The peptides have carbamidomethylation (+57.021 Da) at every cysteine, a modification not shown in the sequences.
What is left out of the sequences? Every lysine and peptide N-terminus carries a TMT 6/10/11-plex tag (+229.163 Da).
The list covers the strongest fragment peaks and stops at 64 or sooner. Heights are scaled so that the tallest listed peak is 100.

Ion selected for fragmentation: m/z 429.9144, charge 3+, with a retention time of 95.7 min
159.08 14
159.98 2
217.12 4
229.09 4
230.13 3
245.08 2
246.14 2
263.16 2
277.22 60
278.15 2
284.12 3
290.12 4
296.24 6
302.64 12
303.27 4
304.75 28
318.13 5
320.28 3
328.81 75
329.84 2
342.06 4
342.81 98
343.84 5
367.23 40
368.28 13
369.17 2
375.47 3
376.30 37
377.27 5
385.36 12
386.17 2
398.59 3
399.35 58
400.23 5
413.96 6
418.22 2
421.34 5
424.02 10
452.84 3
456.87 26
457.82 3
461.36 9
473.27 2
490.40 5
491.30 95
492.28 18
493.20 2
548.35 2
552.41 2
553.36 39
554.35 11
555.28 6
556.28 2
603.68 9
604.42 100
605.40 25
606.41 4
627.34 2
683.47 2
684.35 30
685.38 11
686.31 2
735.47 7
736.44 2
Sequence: HSACNLK
Conf.: highly likely, 85%
PTMs: only the fixed ones
Formula: C49[13C]8H96N14[15N]2O15S
Calculated mass: 1286.7171 Da
Mass error: +3.3 ppm
Residues whose order the peaks leave open: S2-C4, N5-L6
Annotated peaks: 367.23 is b1, 368.28 is b1 13C, 376.30 is y1, 377.27 is y1 13C, 424.02 is precursor-H2O+++, 456.87 is b6++, 461.36 is y6++, 603.68 is y3

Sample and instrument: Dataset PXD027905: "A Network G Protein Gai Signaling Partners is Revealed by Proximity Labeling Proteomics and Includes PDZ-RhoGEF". The sample was prepared from Homo sapiens. Protease for the digest: trypsin. Instrument: Orbitrap Fusion (fragmentation by CID). Fragment masses are of low resolution, good to about 0.5 m/z.